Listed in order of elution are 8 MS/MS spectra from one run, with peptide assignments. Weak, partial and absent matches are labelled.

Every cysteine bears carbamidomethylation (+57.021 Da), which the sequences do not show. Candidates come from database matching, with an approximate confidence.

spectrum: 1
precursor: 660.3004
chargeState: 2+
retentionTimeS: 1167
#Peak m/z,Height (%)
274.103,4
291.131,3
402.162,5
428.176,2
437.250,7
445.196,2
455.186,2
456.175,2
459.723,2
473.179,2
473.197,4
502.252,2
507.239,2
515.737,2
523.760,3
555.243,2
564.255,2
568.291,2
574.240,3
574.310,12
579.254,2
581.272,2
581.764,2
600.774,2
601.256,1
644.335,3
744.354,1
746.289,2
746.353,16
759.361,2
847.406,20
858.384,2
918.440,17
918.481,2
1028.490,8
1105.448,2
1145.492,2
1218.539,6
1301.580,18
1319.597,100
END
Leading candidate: TGDQATGDHYVR (99%)
Mods: none
Calculated mass: 1318.5902 Da
Precursor error: -3.0 ppm
From protein: Anti-anti sigma factor/receiver protein PhyR (phyR, A0A0H3CBZ6)
Protein's organism: Caulobacter vibrioides
Neutral mass: 1318.586 Da
Assignments: 274.103 b3 | 402.162 b4 | 437.250 y3 | 455.186 b5-H2O | 456.175 b5-NH3 | 459.723 y8++ | 473.179 internal GDHY | 473.197 b5 | 523.760 y9++ | 574.240 b6 | 574.310 y4 | 581.272 y10++ | 600.774 y11-H2O++ | 601.256 y11-NH3++ | 746.289 b8 | 746.353 y6 | 847.406 y7 | 918.440 y8 | 1028.490 y9-H2O | 1145.492 b11 | 1218.539 y11 | 1319.597 precursor

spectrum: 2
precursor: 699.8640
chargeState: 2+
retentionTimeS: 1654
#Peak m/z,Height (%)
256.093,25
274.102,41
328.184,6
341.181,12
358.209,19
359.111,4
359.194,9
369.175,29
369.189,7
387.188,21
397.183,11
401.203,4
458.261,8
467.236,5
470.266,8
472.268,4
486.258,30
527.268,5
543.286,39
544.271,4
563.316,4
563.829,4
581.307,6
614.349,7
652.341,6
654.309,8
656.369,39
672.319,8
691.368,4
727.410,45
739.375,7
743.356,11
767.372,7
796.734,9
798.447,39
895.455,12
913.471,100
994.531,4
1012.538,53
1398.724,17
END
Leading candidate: TEAEVAAALGVPDR (40%)
Neutral mass: 1397.713 Da
Assignments: 369.175 internal GVPD | 369.189 y3-H2O | 486.258 y4 | 543.286 y5 | 654.309 b7-H2O | 656.369 y6 | 672.319 b7 | 727.410 y7 | 743.356 b8 | 798.447 y8 | 895.455 b10-H2O | 913.471 b10 | 994.531 b11-H2O | 1012.538 b11 | 1398.724 precursor

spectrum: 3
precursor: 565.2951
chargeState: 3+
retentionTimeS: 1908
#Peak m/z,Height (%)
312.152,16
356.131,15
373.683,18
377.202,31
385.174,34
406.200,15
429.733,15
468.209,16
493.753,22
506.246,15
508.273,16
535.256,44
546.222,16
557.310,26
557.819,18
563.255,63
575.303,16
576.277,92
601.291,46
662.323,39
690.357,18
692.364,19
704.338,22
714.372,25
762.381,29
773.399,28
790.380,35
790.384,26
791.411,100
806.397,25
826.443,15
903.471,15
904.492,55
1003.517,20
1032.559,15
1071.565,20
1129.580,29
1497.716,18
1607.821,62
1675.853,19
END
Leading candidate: NT(-h2o)IDHVQITIAETEK (75%); alternatively NTID(-h2o)HVQITIAETEK (10%)
From protein: Glucose-6-phosphate 1-dehydrogenase (zwf, A0A0H3C940)
Protein's organism: Caulobacter vibrioides
Neutral mass: 1692.863 Da
Assignments (top candidate): 312.152 internal T(-h2o)ID | 377.202 y3 | 493.753 b9-H2O++ | 506.246 y4 | 508.273 y9-NH3++ | 535.256 a5 | 546.222 b5-NH3 | 557.310 y10-H2O++ | 563.255 b5 | 662.323 b6 | 690.357 y6 | 692.364 y12++ | 773.399 y7-H2O | 790.384 b7 | 791.411 y7 | 903.471 b8 | 904.492 y8 | 1032.559 y9

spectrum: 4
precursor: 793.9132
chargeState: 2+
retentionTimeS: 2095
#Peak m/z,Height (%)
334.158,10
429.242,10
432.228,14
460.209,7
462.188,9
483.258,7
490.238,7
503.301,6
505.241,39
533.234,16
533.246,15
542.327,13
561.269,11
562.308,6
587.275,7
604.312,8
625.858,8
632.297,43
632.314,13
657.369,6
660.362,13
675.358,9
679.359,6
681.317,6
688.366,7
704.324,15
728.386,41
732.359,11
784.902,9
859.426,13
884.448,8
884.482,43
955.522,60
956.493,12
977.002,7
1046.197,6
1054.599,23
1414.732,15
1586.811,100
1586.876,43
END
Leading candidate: ATGGT(-h2o)YVAGVADLANPK (80%); alternatively AT(-h2o)GGTYVAGVADLANPK (5%)
From protein: Methyltransferase (CCNA_02340, A0A0H3CA74)
Protein's organism: Caulobacter vibrioides
Neutral mass: 1585.812 Da
Assignments (top candidate): 429.242 y4 | 505.241 a6 | 533.234 b6 | 542.327 y5 | 632.297 b7 | 657.369 y6 | 679.359 y14++ | 728.386 y7 | 784.902 precursor-H2O++ | 859.426 b10 | 884.482 y9 | 955.522 y10 | 1054.599 y11 | 1414.732 y15 | 1586.811 precursor

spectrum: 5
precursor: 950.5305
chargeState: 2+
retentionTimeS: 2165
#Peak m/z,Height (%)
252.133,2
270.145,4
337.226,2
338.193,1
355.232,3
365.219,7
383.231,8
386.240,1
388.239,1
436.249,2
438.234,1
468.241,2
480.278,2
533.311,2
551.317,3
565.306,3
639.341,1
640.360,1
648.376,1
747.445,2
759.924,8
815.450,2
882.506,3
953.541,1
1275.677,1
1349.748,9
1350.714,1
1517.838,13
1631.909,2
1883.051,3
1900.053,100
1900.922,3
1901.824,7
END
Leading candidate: PATIPAPVEAAPAKAEAAPK (90%)
Mods: none
Calculated mass: 1899.0466 Da
Precursor error: -0.1 ppm
From protein: Large ribosomal subunit protein bL21 (rplU, Q9ABB2)
Protein's organism: Caulobacter vibrioides
Neutral mass: 1899.046 Da
Assignments: 252.133 b3-H2O | 270.145 b3 | 355.232 a4 | 365.219 b4-H2O | 383.231 b4 | 386.240 y4 | 480.278 b5 | 533.311 b6-H2O | 551.317 b6 | 648.376 b7 | 747.445 b8 | 882.506 y9 | 953.541 y10 | 1349.748 y14 | 1517.838 y16 | 1900.053 precursor

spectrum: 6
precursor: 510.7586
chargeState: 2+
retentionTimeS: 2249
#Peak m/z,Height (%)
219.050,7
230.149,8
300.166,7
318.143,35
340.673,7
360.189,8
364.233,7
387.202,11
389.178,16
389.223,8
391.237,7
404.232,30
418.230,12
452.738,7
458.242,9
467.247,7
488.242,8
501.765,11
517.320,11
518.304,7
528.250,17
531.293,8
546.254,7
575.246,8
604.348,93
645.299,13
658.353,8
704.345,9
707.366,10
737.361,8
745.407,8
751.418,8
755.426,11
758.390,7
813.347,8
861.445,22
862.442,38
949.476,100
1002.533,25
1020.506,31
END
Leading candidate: ADT(-h2o)FSLWAK (60%); alternatively AD(-h2o)TFSLWAK (30%)
From protein: Abortive infection protein (CCNA_00718, A0A0H3C4F9)
Protein's organism: Caulobacter vibrioides
Neutral mass: 1019.503 Da
Assignments (top candidate): 387.202 y3-NH3 | 404.232 y3 | 458.242 internal SLWA | 501.765 precursor-H2O++ | 517.320 y4 | 604.348 y5 | 751.418 y6 | 949.476 y8

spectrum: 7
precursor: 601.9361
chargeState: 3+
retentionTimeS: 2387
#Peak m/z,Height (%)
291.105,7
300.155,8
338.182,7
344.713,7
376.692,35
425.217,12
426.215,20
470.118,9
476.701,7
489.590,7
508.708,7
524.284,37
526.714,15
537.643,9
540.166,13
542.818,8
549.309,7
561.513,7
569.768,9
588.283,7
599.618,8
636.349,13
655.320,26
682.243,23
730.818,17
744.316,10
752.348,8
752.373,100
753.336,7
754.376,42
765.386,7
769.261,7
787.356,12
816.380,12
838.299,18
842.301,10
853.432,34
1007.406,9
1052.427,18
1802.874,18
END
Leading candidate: NAEGDPSAGWYM(ox)IGYR selected as M+1 (40%)
Neutral mass: 1802.786 Da (M+1 peak)
Assignments: 338.182 y2 | 655.320 y5

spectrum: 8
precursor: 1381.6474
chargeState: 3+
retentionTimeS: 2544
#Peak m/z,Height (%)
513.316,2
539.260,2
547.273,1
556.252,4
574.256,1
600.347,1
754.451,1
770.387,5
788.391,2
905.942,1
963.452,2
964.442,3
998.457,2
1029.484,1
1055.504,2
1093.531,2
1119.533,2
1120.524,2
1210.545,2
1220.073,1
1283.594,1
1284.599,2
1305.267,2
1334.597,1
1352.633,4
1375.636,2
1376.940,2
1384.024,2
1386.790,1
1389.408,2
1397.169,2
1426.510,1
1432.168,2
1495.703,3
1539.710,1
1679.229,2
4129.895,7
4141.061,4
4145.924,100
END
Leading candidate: NVCTVTIDYSQAPEQAQELAN(deam)GLHDWATWENSPQLR (30%); alternatively NVCTVTIDYSQAPEQAQELANGLHDWATWEN(deam)SPQLR (25%)
Neutral mass: 4141.920 Da
Assignments (top candidate): 513.316 y4 | 556.252 b5-H2O | 574.256 b5 | 600.347 y5 | 770.387 b7-H2O | 788.391 b7 | 998.457 y17++ | 1119.533 y19++ | 1210.545 y21-NH3++ | 1334.597 b12-H2O | 1352.633 b12 | 1375.636 precursor-H2O+++ | 1495.703 y26++

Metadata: The material is from Caulobacter vibrioides NA1000. Sample conditions: strain: NA1000; material: whole cells. Enzyme: trypsin. Instrument used: timsTOF Pro.